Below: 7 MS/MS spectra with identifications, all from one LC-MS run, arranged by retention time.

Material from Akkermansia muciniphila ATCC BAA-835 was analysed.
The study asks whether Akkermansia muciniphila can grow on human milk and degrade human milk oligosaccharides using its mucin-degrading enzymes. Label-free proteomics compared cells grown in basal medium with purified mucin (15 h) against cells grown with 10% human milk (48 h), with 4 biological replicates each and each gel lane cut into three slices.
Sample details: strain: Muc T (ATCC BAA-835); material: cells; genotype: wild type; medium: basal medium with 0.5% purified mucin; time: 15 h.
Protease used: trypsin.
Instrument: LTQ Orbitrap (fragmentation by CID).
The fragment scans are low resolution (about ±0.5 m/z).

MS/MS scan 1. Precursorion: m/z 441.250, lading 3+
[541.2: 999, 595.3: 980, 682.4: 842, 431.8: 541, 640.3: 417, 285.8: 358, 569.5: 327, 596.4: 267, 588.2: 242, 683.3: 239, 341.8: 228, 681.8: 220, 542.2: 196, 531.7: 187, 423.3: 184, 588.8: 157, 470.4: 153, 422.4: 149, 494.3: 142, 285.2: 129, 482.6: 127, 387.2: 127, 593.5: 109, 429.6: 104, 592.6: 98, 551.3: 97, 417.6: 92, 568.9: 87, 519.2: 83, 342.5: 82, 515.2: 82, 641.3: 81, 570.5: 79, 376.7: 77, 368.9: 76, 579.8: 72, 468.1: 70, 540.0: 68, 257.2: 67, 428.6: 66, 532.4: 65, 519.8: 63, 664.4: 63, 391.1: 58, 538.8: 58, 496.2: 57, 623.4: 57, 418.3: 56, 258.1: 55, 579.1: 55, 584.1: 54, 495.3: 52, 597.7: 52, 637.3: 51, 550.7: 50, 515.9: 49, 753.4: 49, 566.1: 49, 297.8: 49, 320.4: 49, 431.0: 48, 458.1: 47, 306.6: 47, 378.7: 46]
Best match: HFANAVLTHALK, 99%
Labelled peaks:
a2	257.2
y6^2	341.8
b4	470.4
b10^2	531.7
b5	541.2
b5 13C	542.2
y5-H2O	551.3
y5	569.5
y5 13C	570.5
b6	640.3
b6 13C	641.3
y6	682.4
y6 13C	683.3
b7	753.4

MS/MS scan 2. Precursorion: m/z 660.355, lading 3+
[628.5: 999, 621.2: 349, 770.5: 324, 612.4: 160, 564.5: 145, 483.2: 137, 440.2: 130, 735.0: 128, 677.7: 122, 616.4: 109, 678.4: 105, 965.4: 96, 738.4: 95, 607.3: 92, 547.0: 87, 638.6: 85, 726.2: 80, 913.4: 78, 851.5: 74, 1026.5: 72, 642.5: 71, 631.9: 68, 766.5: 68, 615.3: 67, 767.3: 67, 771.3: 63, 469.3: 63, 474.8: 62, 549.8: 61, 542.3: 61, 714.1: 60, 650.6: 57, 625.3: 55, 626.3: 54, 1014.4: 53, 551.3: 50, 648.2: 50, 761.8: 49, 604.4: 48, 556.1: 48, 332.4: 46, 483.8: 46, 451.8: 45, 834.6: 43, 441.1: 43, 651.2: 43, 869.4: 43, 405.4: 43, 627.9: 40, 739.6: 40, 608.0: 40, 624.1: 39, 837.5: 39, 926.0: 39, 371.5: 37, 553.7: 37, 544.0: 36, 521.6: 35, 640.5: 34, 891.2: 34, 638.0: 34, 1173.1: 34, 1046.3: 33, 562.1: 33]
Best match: SGAHKENIQYILNAPAPR, 90%
Labelled peaks:
y4	440.2
y4 13C	441.1
b9^2	483.2
b10^2 or b16-NH3^3	564.5
y6-H2O	607.3
b11-H2O^2 or y16^3	612.4
b11^2	621.2
y6	625.3
y11^2	628.5
b12^2	677.7
b13^2	735.0
y7	738.4
y7 13C	739.6
b14^2	770.5
b8	837.5
y8	851.5
b9	965.4
y9	1014.4

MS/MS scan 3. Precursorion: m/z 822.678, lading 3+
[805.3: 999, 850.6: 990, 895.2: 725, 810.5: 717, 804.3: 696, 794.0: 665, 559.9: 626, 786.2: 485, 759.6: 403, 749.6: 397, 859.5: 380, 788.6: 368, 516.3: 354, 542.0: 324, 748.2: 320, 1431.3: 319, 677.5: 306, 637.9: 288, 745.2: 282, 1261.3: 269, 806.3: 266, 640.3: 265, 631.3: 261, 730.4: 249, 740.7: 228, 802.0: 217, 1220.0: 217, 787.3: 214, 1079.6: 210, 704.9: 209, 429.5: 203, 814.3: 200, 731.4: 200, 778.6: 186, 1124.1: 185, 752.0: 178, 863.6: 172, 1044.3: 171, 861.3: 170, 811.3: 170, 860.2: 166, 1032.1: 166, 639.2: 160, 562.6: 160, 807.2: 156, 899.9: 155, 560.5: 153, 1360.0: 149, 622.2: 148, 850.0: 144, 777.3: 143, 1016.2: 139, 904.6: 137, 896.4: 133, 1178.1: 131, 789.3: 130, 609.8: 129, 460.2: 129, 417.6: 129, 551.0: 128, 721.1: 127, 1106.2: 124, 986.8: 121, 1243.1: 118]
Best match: NSC[Carbamidomethyl]DYSDYANAVASSIADGTNDR, 90%
Labelled peaks:
b5-H2O or b11-H2O^2	622.2
b11^2	631.3
y13^2	639.2
b5	640.3
y6	677.5
y7	748.2
b14^2	759.6
b16^2	860.2
y8	861.3
b17^2	895.2
b20^2	1032.1
y11	1106.2
y21-H2O^2	1124.1
b11	1261.3
b13	1431.3

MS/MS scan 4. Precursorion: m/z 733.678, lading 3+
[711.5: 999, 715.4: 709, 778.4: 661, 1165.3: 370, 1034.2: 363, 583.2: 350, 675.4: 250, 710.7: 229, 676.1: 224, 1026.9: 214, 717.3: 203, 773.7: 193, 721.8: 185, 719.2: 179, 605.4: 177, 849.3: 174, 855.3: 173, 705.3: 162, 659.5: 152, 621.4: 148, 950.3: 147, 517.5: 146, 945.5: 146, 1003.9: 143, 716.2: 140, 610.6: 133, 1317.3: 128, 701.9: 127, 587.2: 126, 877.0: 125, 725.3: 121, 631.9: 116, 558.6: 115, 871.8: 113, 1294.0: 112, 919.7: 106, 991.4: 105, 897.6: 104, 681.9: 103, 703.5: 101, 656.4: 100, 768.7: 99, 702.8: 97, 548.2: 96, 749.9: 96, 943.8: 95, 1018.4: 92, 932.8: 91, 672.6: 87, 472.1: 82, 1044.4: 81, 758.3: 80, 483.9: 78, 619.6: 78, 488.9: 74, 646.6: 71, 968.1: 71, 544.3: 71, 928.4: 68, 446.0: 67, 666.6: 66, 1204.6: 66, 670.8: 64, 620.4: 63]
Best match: FFSPDALANAPEGFEC[Carbamidomethyl]LDAK, 90%
Labelled peaks:
y4	446.0
b10^2	517.5
y10^2	583.2
b13^2	659.5
y12-H2O^2	666.6
y13^2	711.5
b7	778.4
b8	849.3
b18^2	991.4
b19^2 or y19^2	1026.9
b10	1034.2
y10	1165.3

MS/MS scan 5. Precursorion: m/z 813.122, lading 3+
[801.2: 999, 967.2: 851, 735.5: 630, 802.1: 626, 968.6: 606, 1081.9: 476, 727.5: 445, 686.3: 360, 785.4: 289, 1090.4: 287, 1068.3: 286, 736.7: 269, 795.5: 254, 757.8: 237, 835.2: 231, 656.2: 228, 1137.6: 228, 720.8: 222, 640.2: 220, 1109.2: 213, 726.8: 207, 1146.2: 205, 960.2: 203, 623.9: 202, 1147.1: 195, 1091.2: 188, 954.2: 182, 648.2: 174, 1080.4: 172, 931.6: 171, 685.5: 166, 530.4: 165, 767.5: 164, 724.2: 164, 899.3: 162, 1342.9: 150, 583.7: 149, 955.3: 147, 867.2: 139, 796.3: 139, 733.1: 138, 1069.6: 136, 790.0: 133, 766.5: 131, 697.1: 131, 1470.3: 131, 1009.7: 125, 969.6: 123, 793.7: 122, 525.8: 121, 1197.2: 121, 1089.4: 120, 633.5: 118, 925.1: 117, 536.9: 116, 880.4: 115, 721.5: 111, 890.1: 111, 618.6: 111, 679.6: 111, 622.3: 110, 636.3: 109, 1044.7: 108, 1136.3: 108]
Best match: EKPEGVIVQFGGQTPLNIAQALK, 99%
Labelled peaks:
b6	640.2
y13^2	656.2
b13^2	685.5
b14^2	735.5
y15^2	793.7
b8-NH3	835.2
y17^2	899.3
y9	967.2
y19-H2O^2	968.6
y10	1068.3
b21^2	1089.4
y21^2	1090.4

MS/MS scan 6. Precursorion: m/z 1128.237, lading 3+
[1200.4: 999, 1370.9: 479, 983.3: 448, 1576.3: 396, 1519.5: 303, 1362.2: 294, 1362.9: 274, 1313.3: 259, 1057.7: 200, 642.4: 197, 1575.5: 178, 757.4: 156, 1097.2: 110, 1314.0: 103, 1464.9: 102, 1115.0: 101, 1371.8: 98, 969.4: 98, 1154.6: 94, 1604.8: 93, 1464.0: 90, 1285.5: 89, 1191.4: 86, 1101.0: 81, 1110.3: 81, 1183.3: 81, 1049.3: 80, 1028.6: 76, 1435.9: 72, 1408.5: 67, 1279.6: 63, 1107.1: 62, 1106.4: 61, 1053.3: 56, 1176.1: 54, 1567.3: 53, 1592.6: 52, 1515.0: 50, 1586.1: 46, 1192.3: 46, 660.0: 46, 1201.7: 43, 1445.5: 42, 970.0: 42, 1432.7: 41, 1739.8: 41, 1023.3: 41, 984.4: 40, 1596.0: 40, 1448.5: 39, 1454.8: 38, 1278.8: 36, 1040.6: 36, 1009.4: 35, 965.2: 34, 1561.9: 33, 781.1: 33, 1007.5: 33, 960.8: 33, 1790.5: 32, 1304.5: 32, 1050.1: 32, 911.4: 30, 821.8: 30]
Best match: QLILVGSNPDKIGLLDNFC[Carbamidomethyl]MGNPEDPAELGR, 99%
Labelled peaks:
y6	642.4
y7	757.4
y16^2	911.4
b18^2	969.4
y9	983.3
y9 13C	984.4
b19-H2O^2	1040.6
y19^2	1053.3
y10	1097.2
y20-NH3^2 or y20-H2O^2	1101.0
b20^2	1115.0
y11	1154.6
b22^2	1200.4
b12	1278.8
y23^2	1279.6
y12	1285.5
b25-H2O^2	1362.2
b25^2	1370.9
y13	1445.5
y28^2	1515.0
b28^2	1519.5
b15	1561.9
b29-H2O^2	1567.3
y14-NH3	1575.5
b29^2	1576.3
y14	1592.6
b30^2	1604.8

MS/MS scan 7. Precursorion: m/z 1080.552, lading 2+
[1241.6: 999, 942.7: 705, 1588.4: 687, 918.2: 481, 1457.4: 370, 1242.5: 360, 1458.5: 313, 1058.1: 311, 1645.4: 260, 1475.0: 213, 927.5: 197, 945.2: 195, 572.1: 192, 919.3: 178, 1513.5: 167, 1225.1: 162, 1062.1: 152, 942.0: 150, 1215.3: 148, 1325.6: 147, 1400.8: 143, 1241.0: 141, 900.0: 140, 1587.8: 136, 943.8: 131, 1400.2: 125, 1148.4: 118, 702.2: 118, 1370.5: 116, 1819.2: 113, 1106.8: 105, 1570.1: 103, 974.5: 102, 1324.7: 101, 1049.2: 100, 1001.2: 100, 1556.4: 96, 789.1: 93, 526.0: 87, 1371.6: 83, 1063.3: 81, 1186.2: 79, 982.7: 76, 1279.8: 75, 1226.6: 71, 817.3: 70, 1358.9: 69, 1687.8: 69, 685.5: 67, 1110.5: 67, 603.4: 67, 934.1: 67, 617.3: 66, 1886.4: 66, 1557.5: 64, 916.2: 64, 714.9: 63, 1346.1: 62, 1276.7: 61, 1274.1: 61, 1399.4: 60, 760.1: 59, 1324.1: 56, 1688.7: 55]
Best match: FSLEVALGQLQC[Carbamidomethyl]ELGPDQR, 90%
Labelled peaks:
y5	572.1
b7	760.1
a8	789.1
b8	817.3
b9	945.2
b11	1186.2
y10	1215.3
y12	1400.2
b13-H2O	1457.4
b13-H2O 13C	1458.5
y13	1513.5
b14	1588.4
b15	1645.4